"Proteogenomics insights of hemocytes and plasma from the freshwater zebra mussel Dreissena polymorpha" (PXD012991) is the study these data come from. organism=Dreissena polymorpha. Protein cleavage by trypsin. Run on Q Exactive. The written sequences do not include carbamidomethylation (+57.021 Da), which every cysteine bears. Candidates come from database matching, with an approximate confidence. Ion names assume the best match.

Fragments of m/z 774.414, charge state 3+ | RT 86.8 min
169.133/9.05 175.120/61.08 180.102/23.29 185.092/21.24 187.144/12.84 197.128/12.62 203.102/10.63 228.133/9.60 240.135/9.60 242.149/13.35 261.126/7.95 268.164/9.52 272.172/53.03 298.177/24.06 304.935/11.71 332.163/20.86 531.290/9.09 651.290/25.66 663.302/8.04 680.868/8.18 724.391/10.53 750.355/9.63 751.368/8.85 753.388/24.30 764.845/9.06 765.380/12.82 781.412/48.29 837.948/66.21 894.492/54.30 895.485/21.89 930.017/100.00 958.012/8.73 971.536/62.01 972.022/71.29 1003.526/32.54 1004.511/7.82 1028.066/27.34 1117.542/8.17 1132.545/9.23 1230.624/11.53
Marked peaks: y1 at 175.120; y11^2+ at 680.868; y12^2+ at 724.391; y13^2+ at 781.412; y14^2+ at 837.948; y15^2+ at 894.492; y16^2+ at 930.017; y17^2+ at 1003.526; b2 at 203.102; y9-NH3 at 1117.542; y10-NH3 at 1230.624; b2-H2O at 185.092; b3-H2O at 298.177; IN internal at 228.133; IM(ox) internal at 261.126; IM(ox)A internal at 332.163
Candidate sequences: {"TTIM(ox)ALINSIIFANENIRDR": "90%"}
Theoretical neutral mass: 2320.2209 Da | Share of listed intensity explained: 51% | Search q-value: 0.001 | Source protein: Inverted formin-2 (DPMN_113086, A0A9D4QQH9) | Protein's organism: Dreissena polymorpha | Precursor neutral mass: 2320.220 Da | Residues the ladder does not order: I10-D19